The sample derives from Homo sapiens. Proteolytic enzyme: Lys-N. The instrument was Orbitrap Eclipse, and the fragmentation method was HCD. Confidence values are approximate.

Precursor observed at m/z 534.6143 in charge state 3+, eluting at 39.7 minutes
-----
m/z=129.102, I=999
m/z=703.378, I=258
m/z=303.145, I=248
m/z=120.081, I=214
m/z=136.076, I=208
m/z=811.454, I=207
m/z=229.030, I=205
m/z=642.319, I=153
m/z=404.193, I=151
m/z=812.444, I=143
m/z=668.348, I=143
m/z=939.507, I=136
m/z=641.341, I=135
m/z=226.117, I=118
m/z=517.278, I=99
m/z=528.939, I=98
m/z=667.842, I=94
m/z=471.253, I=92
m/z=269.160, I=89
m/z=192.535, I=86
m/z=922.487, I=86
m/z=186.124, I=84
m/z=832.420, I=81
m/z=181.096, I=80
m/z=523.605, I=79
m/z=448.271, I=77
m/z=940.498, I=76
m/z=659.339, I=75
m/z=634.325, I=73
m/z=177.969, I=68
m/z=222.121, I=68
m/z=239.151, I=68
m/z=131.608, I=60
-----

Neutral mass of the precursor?
It comes to 1600.821 Da, via (m/z − 1.00728) × 3.

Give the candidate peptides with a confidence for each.
KNLDGNKESVITHF (99%)

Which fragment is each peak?
120.08  Imm-F
226.12  b2-NH3
303.15  y2
404.19  y3
471.25  b4
517.28  y4
528.94  p-NH3³⁺
641.34  b12-H2O²⁺
642.32  b6
703.38  y6
832.42  y7

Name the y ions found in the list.
y2, y3, y4, y6 and y7.